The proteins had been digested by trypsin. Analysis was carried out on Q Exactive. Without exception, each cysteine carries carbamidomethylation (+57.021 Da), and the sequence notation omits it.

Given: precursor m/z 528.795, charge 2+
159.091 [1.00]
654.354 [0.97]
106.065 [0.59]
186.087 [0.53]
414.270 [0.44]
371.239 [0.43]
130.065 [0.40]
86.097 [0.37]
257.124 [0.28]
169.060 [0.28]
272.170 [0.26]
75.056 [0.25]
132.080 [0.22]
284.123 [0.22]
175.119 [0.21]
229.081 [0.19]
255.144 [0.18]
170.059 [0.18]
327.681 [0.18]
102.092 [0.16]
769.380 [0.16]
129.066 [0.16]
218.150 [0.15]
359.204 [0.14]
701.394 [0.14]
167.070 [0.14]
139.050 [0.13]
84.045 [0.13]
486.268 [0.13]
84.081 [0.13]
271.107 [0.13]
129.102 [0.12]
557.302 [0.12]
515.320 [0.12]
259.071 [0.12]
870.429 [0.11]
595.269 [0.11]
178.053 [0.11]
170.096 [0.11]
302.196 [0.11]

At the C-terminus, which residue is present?
Lysine [K].

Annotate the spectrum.
218.150 y2 +AK; 414.270 y4 +PV; 515.320 y5 +T; 701.394 y6 +W; 186.087 b2 +GQ; 257.124 b3 +A; 129.102 y1-H2O; 169.060 b2-NH3; 84.045 Imm-Q-NH3; 84.081 Imm-K-NH3; 159.091 Imm-W

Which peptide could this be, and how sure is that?
GQAVWTPVAK (prob. 99%)
Likely also present: WTDPADVPR (2+, m/z 528.76): 175.119 y1; 272.170 y2; 371.239 y3; 486.268 y4; 557.302 y5; 654.354 y6; 769.380 y7; 870.429 y8